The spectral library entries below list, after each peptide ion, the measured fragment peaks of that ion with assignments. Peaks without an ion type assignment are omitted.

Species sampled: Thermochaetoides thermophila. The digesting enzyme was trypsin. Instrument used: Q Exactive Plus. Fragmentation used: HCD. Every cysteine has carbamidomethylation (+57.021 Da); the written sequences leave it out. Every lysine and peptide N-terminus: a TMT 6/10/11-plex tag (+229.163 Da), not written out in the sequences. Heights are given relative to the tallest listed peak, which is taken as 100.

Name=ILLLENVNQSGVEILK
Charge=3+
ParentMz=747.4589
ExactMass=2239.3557
  101.071  8 <immonium Q>
  102.054  9 <immonium E>
  230.169  60 <tag ion>
  343.253  12 <b1>
  376.274  100 <y1>
  456.336  12 <b2>
  489.358  46 <y2>
  569.422  17 <b3>
  602.442  37 <y3>
  682.507  31 <b4>
  731.485  36 <y4>
  811.544  29 <b5>
  830.558  9 <y5>
  887.573  26 <y6>
  925.592  44 <b6>
  974.603  17 <y7>
  1024.657  27 <b7>
  1138.710  18 <b8>
Reliability: almost certain

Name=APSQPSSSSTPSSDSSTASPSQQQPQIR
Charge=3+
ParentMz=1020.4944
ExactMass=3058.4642
  175.118  17 <y1>
  230.170  8 <tag ion>
  301.207  11 <b1>
  387.150  10 <int. PSSD>
  513.314  80 <y4>
  541.289  30 <y9++>
  613.349  71 <b4>
  641.372  17 <y5>
  769.431  21 <y6>
  797.436  19 <b6>
  884.473  8 <b7>
  897.487  11 <y7>
  971.499  15 <b8>
  984.518  22 <y8>
  1058.536  34 <b9>
  1081.573  100 <y9>
  1131.584  10 <a10>
  1141.565  20 <b10-H2O>
  1159.580  63 <b10>
  1168.599  56 <y10>
  1239.642  18 <y11>
  1340.696  15 <y12>
  1427.727  8 <y13>
Reliability: almost certain